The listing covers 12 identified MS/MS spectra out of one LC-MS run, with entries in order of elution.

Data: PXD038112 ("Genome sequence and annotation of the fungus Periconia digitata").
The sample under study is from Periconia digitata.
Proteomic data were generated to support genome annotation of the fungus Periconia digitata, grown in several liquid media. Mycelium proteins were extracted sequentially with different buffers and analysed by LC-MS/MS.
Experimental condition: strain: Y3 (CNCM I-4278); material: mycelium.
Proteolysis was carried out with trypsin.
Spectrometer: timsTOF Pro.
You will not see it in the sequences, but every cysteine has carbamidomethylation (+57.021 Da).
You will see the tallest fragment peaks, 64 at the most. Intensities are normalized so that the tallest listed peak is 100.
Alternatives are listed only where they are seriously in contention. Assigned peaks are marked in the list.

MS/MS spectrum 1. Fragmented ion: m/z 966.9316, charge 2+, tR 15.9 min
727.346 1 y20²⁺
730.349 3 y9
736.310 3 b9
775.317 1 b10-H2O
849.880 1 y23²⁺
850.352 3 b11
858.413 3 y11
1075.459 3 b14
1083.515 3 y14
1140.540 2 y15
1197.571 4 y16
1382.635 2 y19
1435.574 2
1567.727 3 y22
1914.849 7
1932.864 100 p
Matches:
1. SFMGGAGGAGGPGAGAGAGQGGAGR (good)
From protein: STI1 domain-containing protein (PDIGIT_LOCUS1198, A0A9W4XDS8)

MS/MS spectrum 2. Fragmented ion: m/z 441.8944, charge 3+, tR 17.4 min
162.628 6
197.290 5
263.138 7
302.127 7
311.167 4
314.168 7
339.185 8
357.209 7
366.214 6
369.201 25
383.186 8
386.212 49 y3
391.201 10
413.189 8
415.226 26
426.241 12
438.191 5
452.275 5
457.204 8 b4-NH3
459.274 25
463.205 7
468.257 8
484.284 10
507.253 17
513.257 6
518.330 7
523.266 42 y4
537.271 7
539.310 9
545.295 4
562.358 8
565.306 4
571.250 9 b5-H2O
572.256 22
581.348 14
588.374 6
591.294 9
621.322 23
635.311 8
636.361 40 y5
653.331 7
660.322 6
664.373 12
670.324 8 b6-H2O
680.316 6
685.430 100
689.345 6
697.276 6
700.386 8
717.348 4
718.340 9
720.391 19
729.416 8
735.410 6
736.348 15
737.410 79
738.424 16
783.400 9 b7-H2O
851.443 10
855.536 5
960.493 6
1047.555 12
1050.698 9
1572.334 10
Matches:
1. QM(ox)VVDVLHPNR (good)
From protein: 40S ribosomal protein S24 (PDIGIT_LOCUS7551, A0A9W4XN15)

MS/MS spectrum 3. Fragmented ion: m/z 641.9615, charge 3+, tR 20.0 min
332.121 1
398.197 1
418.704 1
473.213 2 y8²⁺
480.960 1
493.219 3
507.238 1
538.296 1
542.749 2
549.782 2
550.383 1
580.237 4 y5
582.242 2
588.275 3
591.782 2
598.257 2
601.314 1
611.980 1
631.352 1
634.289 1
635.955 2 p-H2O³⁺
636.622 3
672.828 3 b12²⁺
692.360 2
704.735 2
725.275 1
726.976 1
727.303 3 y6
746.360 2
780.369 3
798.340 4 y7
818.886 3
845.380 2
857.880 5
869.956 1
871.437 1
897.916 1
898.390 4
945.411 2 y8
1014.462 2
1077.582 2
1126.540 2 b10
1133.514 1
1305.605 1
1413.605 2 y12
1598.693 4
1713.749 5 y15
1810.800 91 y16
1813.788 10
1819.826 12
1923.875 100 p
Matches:
1. IPDGKPENQFAFSGECK (good)
From protein: Inorganic pyrophosphatase (PDIGIT_LOCUS2079, A0A9W4U635)

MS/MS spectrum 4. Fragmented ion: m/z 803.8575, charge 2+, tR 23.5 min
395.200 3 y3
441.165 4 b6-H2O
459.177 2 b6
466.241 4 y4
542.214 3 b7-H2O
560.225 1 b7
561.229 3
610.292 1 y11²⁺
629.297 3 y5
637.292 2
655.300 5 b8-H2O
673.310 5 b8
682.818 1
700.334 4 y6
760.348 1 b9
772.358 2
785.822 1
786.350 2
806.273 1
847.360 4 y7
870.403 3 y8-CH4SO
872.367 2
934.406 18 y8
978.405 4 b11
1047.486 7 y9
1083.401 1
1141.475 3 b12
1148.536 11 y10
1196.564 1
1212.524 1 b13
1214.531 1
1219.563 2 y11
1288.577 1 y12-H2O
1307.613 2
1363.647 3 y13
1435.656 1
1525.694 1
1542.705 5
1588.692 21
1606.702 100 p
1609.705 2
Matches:
1. DGAGSATLSM(ox)AYAGYR (firm)
From protein: Malate dehydrogenase (PDIGIT_LOCUS6296, A0A9W4XIV3)

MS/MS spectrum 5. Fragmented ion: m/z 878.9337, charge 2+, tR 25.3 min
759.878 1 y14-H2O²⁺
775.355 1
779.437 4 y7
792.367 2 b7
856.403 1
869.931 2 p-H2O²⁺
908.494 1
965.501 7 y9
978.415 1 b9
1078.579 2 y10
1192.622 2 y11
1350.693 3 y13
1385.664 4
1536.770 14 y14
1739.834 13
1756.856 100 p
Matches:
1. GYWGTNLGEPHSLPTK (good)
From protein: Small ribosomal subunit protein uS5 (PDIGIT_LOCUS9171, A0A9W4XSM5)

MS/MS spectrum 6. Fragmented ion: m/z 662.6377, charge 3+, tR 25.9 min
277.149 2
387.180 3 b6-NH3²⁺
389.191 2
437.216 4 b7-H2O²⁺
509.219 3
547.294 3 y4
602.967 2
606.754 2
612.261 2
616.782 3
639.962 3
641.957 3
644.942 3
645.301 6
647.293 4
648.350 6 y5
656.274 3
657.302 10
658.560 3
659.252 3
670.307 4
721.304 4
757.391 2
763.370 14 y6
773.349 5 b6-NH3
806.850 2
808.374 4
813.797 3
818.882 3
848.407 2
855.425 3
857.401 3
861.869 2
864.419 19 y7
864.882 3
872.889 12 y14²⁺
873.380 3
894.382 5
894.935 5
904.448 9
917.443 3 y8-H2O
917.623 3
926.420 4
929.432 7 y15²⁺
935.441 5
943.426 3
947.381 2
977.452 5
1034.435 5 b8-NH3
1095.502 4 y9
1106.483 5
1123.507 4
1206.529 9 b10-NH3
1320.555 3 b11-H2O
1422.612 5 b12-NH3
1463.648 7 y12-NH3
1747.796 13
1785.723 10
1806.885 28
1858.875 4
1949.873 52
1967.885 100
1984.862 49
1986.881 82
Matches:
1. QIYTHFTCATDTMQIR (good)
From protein: G protein alpha subunit AGA1 (PDIGIT_LOCUS14139, A0A9W4URE7)

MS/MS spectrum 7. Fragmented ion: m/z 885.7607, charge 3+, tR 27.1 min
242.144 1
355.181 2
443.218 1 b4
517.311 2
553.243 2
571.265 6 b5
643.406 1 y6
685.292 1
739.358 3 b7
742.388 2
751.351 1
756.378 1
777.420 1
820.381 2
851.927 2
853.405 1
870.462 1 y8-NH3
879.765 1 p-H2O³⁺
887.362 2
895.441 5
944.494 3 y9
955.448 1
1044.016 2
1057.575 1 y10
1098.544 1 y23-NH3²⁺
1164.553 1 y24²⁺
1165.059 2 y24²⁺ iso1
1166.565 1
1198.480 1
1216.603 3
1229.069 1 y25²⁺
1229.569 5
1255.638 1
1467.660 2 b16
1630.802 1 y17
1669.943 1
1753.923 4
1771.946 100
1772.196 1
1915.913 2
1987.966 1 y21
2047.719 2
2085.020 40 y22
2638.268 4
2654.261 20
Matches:
1. VVEDQPAQSAGGDAAAMLGEDGKPLTK (good)
From protein: Tryptophan--tRNA ligase, cytoplasmic (PDIGIT_LOCUS7219, A0A9W4UDV2)

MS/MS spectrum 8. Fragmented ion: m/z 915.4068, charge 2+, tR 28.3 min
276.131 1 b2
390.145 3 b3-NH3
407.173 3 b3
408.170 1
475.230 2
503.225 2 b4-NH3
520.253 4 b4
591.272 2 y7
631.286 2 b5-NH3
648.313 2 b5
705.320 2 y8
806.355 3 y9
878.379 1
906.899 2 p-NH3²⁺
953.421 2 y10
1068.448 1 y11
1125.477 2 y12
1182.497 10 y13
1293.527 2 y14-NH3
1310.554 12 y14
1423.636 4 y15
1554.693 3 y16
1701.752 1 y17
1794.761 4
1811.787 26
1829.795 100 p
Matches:
1. QFMIQGGDFTNGDGTGGK (firm)
From protein: Peptidyl-prolyl cis-trans isomerase (PDIGIT_LOCUS14967, A0A9W4XZ95)

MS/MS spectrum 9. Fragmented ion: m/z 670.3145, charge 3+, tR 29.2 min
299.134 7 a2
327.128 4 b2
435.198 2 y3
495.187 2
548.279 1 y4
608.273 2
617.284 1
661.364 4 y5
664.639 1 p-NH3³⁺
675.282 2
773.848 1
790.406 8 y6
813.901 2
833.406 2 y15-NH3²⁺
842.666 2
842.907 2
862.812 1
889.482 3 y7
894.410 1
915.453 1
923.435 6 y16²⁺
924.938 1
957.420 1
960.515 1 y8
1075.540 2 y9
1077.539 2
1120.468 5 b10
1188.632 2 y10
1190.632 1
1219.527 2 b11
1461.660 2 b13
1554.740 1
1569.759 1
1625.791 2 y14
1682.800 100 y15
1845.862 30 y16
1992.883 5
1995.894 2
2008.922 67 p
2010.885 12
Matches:
1. YYGGNEHIDAVELLCQK (firm)
From protein: Serine hydroxymethyltransferase (PDIGIT_LOCUS11891, A0A9W4UPI5)

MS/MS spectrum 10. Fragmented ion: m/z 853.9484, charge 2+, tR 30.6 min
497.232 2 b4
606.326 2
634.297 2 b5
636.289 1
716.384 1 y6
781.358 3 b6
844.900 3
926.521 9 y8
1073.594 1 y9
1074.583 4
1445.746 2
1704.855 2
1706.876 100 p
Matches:
1. YVYAHFPINVNIEK (good)
From protein: Large ribosomal subunit protein uL6 alpha-beta domain-containing protein (PDIGIT_LOCUS110, A0A9W4XJ65)

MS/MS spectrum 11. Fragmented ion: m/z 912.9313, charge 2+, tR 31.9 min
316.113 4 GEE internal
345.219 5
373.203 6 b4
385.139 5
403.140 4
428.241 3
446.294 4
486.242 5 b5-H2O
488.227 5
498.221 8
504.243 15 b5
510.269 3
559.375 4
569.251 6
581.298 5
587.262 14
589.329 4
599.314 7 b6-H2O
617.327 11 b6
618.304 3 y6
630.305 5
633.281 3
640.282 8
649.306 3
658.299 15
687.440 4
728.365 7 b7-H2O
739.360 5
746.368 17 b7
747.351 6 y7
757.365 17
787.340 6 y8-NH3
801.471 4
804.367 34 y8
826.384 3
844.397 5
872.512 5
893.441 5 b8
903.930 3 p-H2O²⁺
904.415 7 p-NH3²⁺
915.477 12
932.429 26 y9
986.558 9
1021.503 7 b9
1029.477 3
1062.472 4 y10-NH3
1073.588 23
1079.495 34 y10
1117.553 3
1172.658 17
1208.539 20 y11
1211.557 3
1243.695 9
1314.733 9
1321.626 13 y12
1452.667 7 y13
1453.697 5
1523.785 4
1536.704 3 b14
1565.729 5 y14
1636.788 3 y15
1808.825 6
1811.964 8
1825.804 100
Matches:
1. STALMLEFQGEEEAAAK (firm)
From protein: homoisocitrate dehydrogenase (PDIGIT_LOCUS9280, A0A9W4UGQ5)

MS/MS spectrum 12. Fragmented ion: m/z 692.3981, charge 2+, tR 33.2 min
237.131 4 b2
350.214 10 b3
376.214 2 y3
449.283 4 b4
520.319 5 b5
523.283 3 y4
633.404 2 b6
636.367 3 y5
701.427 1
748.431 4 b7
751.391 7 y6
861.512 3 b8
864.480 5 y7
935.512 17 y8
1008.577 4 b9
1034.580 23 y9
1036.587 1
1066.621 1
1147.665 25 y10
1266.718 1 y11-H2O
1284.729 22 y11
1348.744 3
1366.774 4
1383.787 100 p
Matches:
1. VHLVAIDIFTQK (firm)
From protein: Eukaryotic translation initiation factor 5A (PDIGIT_LOCUS4281, A0A9W4UBJ8)